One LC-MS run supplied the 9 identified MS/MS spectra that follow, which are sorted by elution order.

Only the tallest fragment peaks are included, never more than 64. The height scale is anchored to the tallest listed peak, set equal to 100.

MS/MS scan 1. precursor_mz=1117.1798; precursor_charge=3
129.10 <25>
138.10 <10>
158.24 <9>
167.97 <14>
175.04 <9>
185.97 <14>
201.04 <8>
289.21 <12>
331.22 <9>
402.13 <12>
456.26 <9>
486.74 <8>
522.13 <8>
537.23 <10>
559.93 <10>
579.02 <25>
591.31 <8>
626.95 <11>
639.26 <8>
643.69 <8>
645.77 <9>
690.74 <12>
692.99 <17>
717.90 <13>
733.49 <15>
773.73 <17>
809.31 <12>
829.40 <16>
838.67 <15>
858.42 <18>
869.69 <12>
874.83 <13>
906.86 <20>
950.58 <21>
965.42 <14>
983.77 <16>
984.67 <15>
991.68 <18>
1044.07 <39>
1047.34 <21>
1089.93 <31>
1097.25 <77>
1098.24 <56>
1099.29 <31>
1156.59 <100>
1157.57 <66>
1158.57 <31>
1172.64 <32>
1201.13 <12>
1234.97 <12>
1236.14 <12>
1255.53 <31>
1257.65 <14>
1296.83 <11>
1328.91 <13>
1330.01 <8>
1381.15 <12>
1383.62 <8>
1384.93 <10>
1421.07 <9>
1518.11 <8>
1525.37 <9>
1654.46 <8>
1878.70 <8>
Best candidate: AEGEREGEGGAGAPDSSSFSSKVPEVTESHTTR isolated at M+1 (0.90)
Assigned peaks: {"y1-NH3": 158.24, "y1": 175.04, "b2": 201.04, "b10++": 486.74, "b11++": 522.13, "y10++": 579.02, "b8": 858.42, "y18++ or b21++": 983.77, "b30+++": 991.68, "b22++": 1047.34, "y20++": 1089.93, "b23++": 1097.25, "y10": 1156.59, "y10 isotope": 1157.57, "b25-H2O++": 1201.13, "y11": 1255.53, "b15 or y12": 1383.62, "b20": 1878.70}

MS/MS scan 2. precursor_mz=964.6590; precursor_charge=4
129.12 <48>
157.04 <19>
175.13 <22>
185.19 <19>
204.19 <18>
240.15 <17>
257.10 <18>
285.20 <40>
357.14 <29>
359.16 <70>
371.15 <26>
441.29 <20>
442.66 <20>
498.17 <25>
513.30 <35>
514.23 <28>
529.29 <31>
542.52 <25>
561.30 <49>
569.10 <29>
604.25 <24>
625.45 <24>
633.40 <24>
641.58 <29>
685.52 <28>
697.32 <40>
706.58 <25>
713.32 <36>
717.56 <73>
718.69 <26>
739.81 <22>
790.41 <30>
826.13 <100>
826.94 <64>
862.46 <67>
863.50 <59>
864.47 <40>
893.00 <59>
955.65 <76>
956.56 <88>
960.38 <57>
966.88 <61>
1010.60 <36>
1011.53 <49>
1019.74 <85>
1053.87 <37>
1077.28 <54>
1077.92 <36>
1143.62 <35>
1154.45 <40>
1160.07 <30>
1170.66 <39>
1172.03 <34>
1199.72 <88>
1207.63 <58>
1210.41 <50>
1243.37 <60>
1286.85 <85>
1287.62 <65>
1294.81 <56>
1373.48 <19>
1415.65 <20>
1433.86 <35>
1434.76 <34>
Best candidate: RQPMPSPSEGSLSSGGM[+15.9949]DQGSDAPARDYDGEDSDSPR isolated at M+1 (0.90); alternatively RQPM[+15.9949]PSPSEGSLSSGGMDQGSDAPARDYDGEDSDSPR isolated at M+1 (0.10)
Positional isomers that this scan does not fully resolve.
Assigned peaks, assuming the first: {"a1": 129.12, "y1-H2O": 157.04, "y1": 175.13, "a2 or b4++": 257.10, "b2": 285.20, "y3": 359.16, "b8++": 441.29, "b4": 513.30, "y5": 561.30, "b12-H2O++": 625.45, "b6": 697.32, "y12++": 706.58, "y14++": 790.41, "y8": 862.46, "y18++": 955.65, "b9": 1010.60, "y19++": 1019.74, "y20++": 1077.28, "b11": 1154.45, "y23++": 1207.63, "y25++": 1294.81}

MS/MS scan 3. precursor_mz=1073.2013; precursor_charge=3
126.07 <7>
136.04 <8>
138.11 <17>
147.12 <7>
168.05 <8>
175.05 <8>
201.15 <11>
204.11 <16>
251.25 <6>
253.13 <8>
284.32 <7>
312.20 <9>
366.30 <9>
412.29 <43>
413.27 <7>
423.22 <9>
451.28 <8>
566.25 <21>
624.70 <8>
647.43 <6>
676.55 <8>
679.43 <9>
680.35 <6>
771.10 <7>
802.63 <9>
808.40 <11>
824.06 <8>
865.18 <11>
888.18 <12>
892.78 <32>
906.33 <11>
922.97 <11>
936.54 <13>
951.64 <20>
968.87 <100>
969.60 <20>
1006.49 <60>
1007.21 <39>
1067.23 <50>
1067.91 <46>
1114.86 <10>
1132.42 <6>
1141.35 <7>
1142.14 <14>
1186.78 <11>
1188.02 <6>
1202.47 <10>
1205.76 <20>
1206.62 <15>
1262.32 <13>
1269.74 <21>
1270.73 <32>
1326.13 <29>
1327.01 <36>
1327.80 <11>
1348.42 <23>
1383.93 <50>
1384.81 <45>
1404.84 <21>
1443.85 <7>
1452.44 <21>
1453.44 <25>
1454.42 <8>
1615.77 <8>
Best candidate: AEIHDLQEEHIKERQELEQTQNELTR isolated at M+1 (0.99)
Assigned peaks: {"y1": 175.05, "b2": 201.15, "a4": 423.22, "b4": 451.28, "b5": 566.25, "b6": 679.43, "b14++": 865.18, "y22+++": 922.97, "b8": 936.54, "y15++": 951.64, "y23+++": 968.87, "y24+++": 1006.49, "parent-H2O+++": 1067.23, "b18++": 1114.86, "y18++": 1141.35, "b10": 1202.47, "y19++": 1205.76, "y20++": 1269.74, "y21++": 1326.13, "y22++": 1383.93, "y23++": 1452.44}

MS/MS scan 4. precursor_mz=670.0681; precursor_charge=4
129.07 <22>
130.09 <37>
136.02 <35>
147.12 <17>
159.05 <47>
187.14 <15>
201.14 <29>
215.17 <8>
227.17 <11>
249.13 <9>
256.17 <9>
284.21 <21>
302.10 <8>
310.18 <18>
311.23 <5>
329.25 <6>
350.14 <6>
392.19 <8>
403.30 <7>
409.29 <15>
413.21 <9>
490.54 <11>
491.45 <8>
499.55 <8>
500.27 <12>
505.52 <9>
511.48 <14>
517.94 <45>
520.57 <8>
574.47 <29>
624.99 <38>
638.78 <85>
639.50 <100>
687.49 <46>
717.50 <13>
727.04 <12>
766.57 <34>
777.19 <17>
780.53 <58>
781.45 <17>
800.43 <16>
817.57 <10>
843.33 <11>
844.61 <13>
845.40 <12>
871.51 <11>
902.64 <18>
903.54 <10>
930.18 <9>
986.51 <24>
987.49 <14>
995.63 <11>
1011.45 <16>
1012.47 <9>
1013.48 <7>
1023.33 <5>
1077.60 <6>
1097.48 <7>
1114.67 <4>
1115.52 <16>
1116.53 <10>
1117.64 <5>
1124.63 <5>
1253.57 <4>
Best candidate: YDRGREGAEIEPWEDADYLVYK isolated at M+3 (0.99)
Assigned peaks: {"y1-H2O": 129.07, "y1-NH3": 130.09, "imm Y": 136.02, "y1": 147.12, "imm W": 159.05, "y2": 310.18, "y3-NH3": 392.19, "y3": 409.29, "b9++": 517.94, "b10++": 574.47, "b11++": 638.78, "b12++": 687.49, "b13++": 780.53, "y6": 800.43, "y7": 871.51, "b15++": 902.64, "y8": 986.51, "y8 isotope": 987.49, "b17++": 995.63, "y9-H2O": 1097.48, "y9": 1115.52, "y9 isotope": 1116.53, "b19-H2O++": 1124.63}

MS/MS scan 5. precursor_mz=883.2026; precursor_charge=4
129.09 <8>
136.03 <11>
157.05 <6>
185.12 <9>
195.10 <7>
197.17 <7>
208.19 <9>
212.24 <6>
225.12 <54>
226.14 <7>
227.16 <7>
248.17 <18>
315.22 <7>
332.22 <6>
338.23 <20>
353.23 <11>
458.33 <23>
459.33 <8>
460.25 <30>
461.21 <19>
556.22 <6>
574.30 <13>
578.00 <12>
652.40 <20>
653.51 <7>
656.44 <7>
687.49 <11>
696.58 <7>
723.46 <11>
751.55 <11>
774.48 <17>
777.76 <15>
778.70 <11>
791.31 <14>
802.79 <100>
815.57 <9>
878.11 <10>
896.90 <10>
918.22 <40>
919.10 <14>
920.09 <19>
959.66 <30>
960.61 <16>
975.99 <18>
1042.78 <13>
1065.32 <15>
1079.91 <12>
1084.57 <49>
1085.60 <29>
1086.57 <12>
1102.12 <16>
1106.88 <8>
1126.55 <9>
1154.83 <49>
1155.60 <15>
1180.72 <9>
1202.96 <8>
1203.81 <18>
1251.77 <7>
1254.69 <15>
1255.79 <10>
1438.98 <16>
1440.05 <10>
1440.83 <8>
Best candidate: SHLSNLPNYAAFQHIPFQAHGLPEVSVDSPVR isolated at M+2 (0.85)
Assigned peaks: {"imm Y": 136.03, "y1-H2O": 157.05, "a2": 197.17, "b2": 225.12, "b3": 338.23, "y3-H2O": 353.23, "y4": 458.33, "y4 isotope": 459.33, "y5-NH3": 556.22, "b6": 652.40, "b6 isotope": 653.51, "y13++": 696.58, "b21+++": 777.76, "b22+++": 815.57, "y17++": 918.22, "y26+++": 959.66, "y10": 1084.57, "y10 isotope": 1085.60, "y30+++": 1102.12, "y21++ or y11-NH3": 1180.72, "y23++": 1251.77, "y12": 1254.69, "y12 isotope": 1255.79, "y26++": 1438.98}

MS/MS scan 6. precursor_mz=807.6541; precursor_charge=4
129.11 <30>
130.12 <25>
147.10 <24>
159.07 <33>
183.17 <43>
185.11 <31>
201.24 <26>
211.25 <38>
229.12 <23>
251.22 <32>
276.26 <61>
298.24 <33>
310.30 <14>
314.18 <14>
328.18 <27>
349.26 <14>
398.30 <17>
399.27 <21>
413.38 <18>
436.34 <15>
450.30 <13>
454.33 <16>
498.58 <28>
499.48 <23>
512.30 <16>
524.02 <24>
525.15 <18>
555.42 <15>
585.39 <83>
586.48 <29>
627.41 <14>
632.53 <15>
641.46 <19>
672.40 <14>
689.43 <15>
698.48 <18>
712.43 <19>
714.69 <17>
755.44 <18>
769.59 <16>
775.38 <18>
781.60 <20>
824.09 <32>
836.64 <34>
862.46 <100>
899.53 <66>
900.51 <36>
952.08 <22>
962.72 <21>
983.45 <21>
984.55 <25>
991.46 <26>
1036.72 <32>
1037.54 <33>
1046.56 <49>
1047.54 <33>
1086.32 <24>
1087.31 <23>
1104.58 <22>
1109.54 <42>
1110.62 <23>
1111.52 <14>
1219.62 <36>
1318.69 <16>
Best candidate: AGMGAHFQVPIVNNVEWETVPNHLPPDTR isolated at M+2 (0.90)
Assigned peaks: {"b2": 129.11, "imm W": 159.07, "y2": 276.26, "b9++": 450.30, "y9++": 524.02, "b11++": 555.42, "y5": 585.39, "y5 isotope": 586.48, "b7": 672.40, "y6": 698.48, "y13++": 781.60, "b16-H2O++": 824.09, "b9": 899.53, "b9 isotope": 900.51, "b27+++": 984.55, "y9": 1046.56, "y9 isotope": 1047.54, "b11": 1109.54, "b11 isotope": 1110.62}

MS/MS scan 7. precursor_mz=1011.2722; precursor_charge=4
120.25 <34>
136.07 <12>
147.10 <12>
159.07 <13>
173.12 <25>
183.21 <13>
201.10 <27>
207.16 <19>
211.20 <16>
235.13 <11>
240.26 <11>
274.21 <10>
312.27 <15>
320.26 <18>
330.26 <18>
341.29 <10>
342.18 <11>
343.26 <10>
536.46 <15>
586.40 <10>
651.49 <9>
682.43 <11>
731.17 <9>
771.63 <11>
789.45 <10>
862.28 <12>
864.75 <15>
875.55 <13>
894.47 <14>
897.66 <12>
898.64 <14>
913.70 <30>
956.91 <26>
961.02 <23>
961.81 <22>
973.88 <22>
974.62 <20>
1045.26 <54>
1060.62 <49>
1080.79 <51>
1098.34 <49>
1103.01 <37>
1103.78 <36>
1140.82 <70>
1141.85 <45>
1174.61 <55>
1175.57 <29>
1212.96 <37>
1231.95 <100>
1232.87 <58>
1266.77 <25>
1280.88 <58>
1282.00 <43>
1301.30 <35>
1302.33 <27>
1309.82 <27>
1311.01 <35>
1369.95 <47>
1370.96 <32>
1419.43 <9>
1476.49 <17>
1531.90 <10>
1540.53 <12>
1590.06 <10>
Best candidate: LSFGDTLQVQNVHGAFNALGGADRLTSNPLASHDYILK isolated at M+2 (0.85)
Assigned peaks: {"imm F": 120.25, "imm Y": 136.07, "y1": 147.10, "a2": 173.12, "b2-H2O": 183.21, "b2": 201.10, "a3": 320.26, "b3-H2O": 330.26, "y4": 536.46, "y5": 651.49, "b8": 862.28, "y15++": 864.75, "y7": 875.55, "y26+++": 913.70, "y30+++": 1060.62, "y31+++": 1103.01, "y32+++": 1140.82, "y33+++": 1174.61, "y34+++": 1212.96, "y35+++": 1231.95, "y36+++": 1280.88, "y25++": 1301.30, "y37+++": 1309.82, "y26++": 1369.95, "y27++": 1419.43, "y28++": 1476.49, "y29++": 1540.53, "y30++": 1590.06}

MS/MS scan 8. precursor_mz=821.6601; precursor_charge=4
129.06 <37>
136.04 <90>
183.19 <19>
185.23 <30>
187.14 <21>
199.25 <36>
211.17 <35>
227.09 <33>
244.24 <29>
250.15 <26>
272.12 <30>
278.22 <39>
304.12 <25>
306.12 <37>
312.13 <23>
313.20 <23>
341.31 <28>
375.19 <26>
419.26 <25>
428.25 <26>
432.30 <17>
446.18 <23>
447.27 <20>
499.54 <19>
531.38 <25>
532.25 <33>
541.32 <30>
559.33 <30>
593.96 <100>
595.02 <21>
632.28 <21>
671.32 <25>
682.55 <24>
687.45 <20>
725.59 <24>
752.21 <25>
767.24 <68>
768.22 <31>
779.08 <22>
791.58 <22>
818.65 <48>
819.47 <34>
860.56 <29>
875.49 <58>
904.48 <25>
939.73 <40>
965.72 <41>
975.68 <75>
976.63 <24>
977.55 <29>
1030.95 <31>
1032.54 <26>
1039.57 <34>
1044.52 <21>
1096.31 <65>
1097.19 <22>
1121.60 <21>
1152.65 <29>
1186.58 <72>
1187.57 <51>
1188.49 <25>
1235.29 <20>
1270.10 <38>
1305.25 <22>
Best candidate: TSDAALLAAYILQAEIGDYDPGKHPEGYSSK isolated at M+3 (0.99)
Assigned peaks: {"y1-H2O": 129.06, "imm Y": 136.04, "b3": 304.12, "b4": 375.19, "b5-H2O": 428.25, "b5": 446.18, "y5": 541.32, "b6": 559.33, "y11++": 593.96, "y7": 767.24, "y7 isotope": 768.22, "y15++": 818.65, "y16++": 875.49, "y8": 904.48, "y17++": 939.73, "y18++": 975.68, "b10": 977.55, "y9": 1032.54, "y19++": 1039.57, "y20++": 1096.31, "y21++": 1152.65, "y11": 1186.58, "y11 isotope": 1187.57, "y23++": 1270.10, "y24++": 1305.25}

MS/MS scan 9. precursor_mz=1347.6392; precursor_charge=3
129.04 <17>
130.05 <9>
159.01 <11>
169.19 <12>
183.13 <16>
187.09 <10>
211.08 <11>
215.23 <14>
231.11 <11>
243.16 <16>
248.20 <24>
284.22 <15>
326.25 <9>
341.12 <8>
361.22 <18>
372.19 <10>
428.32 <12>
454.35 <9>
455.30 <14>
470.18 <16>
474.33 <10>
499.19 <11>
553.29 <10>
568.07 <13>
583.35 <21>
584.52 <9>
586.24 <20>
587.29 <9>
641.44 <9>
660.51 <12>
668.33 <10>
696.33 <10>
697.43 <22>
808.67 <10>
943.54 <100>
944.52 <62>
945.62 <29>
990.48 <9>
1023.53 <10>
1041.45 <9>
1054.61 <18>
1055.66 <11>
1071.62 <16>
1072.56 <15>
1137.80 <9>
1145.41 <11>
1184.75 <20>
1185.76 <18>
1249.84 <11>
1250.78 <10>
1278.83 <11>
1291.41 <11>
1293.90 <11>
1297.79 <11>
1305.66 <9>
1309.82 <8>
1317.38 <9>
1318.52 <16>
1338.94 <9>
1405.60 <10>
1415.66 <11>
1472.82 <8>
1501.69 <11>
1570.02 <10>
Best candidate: LEELTPSSSSAFSSTSAESDMYYGQSLLQPGEWIITK isolated at M+1 (0.90)
Assigned peaks: {"imm W": 159.01, "a2": 215.23, "b2": 243.16, "y2": 248.20, "y3": 361.22, "b3": 372.19, "y4": 474.33, "b5": 586.24, "b5 isotope": 587.29, "y5": 660.51, "y8": 943.54, "y9-NH3": 1054.61, "y9-NH3 isotope": 1055.66, "y9": 1071.62, "y10": 1184.75, "y10 isotope": 1185.76, "y11": 1297.79, "b14-H2O": 1405.60, "y14": 1570.02}

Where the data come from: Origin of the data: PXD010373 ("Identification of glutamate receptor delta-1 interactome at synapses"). The sample analysed here came from Mus musculus. The study maps proteins that bind the glutamate receptor delta-1 (GluD1) at developing synapses, to explain how it organises inhibitory synapses. GluD1 was immunoprecipitated from synaptic membrane fractions of postnatal day 15 mouse brains in three independent replicates, each compared with a control pull-down using total rabbit IgG. Experimental condition: strain: Swiss; material: brain synaptic membrane fraction; time: postnatal day 15; extract: immunoprecipitation, on-bead tryptic digest. The digesting enzyme was trypsin. Fragmentation was carried out by HCD, with Orbitrap Fusion Lumos as the instrument. Fragment tolerance: 0.5 m/z.